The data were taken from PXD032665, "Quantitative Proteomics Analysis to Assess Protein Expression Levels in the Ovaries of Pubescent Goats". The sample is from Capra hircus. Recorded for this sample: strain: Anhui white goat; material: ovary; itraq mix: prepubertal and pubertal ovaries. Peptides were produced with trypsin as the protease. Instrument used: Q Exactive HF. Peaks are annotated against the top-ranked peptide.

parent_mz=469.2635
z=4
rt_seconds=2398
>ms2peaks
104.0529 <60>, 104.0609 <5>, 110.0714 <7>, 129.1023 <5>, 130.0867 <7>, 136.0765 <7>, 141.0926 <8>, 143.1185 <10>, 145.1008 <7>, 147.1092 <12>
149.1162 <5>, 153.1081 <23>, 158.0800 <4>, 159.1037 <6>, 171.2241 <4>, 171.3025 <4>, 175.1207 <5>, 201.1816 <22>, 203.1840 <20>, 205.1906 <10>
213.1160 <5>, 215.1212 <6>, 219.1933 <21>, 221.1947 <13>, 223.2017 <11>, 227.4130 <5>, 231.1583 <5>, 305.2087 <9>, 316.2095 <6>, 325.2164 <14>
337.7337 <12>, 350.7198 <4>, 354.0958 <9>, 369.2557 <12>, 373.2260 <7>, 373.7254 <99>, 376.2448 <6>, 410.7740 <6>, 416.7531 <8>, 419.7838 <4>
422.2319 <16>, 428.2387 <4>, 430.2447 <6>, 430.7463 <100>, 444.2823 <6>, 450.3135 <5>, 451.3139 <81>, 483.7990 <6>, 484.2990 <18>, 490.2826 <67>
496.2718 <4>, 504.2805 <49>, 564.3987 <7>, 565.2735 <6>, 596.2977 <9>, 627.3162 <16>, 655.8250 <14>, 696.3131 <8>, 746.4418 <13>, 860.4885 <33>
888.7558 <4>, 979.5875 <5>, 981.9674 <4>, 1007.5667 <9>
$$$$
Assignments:
y1 +K(+304.21)	451.3139
y2 +L	564.3987
b1++ +(+304.21)-R	231.1583
b3++ +IG	316.2095
b4 +N(+0.98)	746.4418
b4++	373.7254
b5 +N	860.4885
b5++	430.7463
b6 +F	1007.5667
b6++	504.2805
b8++ +MD	627.3162
b9++ +G	655.8250
b5-NH3++	422.2319
imm M	104.0529
cleaved tag	305.2087
Suggested sequence: (+304.21)-RIGN(+0.98)NFMDGLK(+304.21) [0.98]
Modifications: an iTRAQ 8-plex tag on the N-terminus, deamidation on N4 and an iTRAQ 8-plex tag on K11 | Monoisotopic mass: 1873.0341 Da | Mass error: -4.9 ppm | Intensity explained: 53% | Bond coverage: 8 of 10 | From protein: Calponin (CNN1, A0A8C2R1S3) | Species: Capra hircus